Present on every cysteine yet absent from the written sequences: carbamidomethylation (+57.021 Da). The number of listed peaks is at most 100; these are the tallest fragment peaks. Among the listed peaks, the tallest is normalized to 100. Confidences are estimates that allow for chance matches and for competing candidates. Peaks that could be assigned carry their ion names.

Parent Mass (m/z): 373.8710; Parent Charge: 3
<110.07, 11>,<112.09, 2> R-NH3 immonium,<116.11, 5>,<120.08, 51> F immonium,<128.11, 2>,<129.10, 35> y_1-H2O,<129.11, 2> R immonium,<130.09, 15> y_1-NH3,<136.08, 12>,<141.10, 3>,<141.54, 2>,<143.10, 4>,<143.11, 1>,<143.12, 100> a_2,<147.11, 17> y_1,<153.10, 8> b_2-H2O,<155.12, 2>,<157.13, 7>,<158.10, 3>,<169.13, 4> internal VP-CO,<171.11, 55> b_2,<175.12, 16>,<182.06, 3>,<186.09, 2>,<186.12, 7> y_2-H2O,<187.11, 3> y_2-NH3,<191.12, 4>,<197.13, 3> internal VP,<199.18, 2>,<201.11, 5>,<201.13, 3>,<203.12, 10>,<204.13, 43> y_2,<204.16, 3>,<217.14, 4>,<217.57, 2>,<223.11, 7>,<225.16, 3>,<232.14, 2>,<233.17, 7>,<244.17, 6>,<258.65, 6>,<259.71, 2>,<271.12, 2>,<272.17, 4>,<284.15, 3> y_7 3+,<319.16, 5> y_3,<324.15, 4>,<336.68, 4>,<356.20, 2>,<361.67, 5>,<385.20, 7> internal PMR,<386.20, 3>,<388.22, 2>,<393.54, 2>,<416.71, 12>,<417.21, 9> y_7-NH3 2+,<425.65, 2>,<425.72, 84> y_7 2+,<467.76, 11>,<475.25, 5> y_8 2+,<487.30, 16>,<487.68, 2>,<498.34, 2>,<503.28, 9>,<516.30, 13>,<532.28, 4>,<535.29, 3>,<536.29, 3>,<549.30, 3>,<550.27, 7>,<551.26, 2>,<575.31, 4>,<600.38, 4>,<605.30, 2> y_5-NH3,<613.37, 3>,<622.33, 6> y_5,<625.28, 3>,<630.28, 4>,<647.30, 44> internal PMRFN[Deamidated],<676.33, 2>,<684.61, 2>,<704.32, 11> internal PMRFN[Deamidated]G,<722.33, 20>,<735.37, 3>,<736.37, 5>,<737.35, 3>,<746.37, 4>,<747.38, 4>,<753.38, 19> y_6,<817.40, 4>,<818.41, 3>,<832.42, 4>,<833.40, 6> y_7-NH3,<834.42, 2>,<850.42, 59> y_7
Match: VAVPMRFN[Deamidated]GK, secure, 99%
Mods: deamidation on N8
Chemical formula: C50H82N14O13S
Calculated monoisotopic mass: 1118.5907 Da
Source protein: Laminin subunit alpha-3 (LAMA3, Q16787)
Residues: 2387-2396

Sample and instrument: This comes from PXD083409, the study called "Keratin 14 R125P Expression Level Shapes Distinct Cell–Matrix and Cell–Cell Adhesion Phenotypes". Taxonomy: Homo sapiens. Sample conditions: material: integrin adhesion complexes from keratinocytes; time: 72 h culture; extract: DTBP-crosslinked integrin adhesion complex isolation, in-gel trypsin digestion. The proteins had been digested by trypsin. MS used: Q Exactive HF.